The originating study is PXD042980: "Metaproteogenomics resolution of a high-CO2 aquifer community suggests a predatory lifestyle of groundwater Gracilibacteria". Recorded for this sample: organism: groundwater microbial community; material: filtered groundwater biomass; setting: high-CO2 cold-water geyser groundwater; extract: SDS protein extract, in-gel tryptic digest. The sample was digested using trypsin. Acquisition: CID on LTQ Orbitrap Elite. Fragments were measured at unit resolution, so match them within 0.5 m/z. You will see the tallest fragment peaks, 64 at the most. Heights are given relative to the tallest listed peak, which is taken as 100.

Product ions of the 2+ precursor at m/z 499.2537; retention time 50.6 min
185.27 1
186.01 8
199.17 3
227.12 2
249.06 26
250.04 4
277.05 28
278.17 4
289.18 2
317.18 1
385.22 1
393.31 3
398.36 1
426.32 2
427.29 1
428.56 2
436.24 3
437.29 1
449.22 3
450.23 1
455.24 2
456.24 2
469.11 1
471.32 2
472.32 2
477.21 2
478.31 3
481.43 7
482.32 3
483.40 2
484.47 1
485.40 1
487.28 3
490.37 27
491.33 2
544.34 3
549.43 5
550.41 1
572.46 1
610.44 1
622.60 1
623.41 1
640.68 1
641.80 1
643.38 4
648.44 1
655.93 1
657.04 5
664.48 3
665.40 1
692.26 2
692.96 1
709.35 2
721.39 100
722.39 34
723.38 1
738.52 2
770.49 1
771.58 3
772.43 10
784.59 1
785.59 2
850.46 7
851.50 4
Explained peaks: a2 = 249.06, b2 = 277.05, y4 = 436.24, b4 = 449.22, parent-H2O++ = 490.37, b5-H2O = 544.34, y5 = 549.43, y5 M+1 = 550.41, y6 = 664.48, y6 M+1 = 665.40, y7 = 721.39, y7 M+1 = 722.39, y8 = 850.46
Match: FEGDLFAAK (0.99)
Chemical formula: C47H68N10O14 | Bond coverage: 5 of 8 | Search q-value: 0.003 | Order not fixed by the main ion series: F6-K9